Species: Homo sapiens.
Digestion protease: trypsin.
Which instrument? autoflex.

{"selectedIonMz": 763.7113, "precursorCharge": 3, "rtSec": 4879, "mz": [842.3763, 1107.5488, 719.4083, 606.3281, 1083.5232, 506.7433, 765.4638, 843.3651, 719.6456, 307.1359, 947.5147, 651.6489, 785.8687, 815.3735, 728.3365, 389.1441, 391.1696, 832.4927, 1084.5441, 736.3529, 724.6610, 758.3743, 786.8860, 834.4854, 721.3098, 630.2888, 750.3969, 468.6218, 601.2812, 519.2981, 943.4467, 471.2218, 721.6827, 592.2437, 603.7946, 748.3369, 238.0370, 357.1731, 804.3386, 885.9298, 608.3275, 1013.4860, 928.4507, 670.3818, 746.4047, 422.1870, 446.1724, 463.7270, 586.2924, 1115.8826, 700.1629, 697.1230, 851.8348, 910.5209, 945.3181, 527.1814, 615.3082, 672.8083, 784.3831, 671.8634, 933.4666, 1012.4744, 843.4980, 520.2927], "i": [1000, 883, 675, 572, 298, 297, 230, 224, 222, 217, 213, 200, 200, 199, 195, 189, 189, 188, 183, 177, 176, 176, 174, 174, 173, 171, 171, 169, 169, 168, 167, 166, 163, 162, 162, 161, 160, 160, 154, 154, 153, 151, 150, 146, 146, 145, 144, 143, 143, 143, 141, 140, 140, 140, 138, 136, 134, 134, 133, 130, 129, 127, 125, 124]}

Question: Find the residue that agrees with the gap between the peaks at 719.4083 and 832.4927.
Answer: The gap is 113.0844, which matches leucine or isoleucine (L/I), residue mass 113.0841.

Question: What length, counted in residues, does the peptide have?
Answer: The peptide is 20 residues long.

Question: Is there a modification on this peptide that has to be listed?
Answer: Affirmative: carbamidomethylation on C12 and carbamidomethylation on C19.

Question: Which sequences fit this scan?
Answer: LHDSFQNVAAVC(+57.02)DLLSIVC(+57.02)K (prob. 99%)

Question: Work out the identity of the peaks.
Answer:
mz,ion
446.1724,int. AVC(+57.02)D
471.2218,b8²⁺
506.7433,b9²⁺
519.2981,y4
606.3281,y5
719.4083,y6
728.3365,b6
785.8687,b14²⁺
832.4927,y7
842.3763,b7
885.9298,b16²⁺
933.4666,b17-H2O²⁺
947.5147,y8
1012.4744,b9
1013.4860,b9+i
1083.5232,b10
1107.5488,y9